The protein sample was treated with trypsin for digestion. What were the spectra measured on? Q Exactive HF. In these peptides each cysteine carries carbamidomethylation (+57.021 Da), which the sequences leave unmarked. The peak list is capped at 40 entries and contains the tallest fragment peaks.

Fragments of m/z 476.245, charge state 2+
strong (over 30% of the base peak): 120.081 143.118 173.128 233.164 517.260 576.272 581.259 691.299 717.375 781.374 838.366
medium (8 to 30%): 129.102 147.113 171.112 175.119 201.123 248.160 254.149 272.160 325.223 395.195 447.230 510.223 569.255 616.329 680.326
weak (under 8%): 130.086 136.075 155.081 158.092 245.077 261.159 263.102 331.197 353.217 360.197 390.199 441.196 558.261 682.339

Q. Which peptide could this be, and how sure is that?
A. GITVADM[+15.9949]TK (confidence 0.99)

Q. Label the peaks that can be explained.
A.
  129.102 y1-H2O+
  130.086 y1-NH3+
  143.118 a2+
  147.113 y1+
  171.112 b2+
  248.160 y2+
  254.149 b3-H2O+
  272.160 b3+
  331.197 y3-CH4SO+
  353.217 b4-H2O+
  395.195 y3+
  510.223 y4+
  517.260 y5-CH4SO+
  581.259 y5+
  616.329 y6-CH4SO+
  680.326 y6+
  717.375 y7-CH4SO+
  781.374 y7+

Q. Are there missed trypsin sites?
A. Zero missed sites.

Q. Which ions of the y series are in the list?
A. y1, y2, y3, y4, y5, y6 and y7.

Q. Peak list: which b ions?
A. b2 and b3.

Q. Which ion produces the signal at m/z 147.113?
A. The identity of the m/z 147.113 peak is y1+: the last residue (K), charge 1+.